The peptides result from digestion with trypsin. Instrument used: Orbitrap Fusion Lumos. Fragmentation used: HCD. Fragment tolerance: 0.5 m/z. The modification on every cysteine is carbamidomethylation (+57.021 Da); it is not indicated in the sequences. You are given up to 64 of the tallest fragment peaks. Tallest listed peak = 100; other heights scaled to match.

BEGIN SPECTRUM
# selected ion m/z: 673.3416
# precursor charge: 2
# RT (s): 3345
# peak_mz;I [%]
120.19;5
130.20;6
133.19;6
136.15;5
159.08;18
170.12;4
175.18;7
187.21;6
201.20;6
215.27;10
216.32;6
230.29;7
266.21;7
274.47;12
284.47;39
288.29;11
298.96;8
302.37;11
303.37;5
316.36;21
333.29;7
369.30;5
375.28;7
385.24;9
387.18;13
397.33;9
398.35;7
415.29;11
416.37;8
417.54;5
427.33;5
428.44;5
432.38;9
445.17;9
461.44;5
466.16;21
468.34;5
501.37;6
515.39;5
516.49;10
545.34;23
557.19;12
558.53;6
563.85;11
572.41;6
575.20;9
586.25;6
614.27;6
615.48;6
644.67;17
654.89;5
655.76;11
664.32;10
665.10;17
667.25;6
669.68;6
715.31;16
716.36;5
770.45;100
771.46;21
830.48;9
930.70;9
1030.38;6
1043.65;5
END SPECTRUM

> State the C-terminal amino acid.
The residue is arginine (R).

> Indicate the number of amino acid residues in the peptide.
12 residues.

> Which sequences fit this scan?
{"WEEADAVIVSAR": 0.99}

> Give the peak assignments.
175.18 [y(1) +R] | 333.29 [y(3) +SA] | 432.38 [y(4) +V] | 545.34 [y(5) +I] | 715.31 [y(7) +AV] | 830.48 [y(8) +D] | 445.17 [b(3) +WEE] | 415.29 [y(4)-NH3] | 427.33 [b(3)-H2O] | 288.29 [a(2)] | 316.36 [b(2) or y(3)-NH3] | 664.32 [p-H2O 2+] | 716.36 [y(7) 13C]

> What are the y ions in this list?
y1, y3, y4, y5, y7 and y8.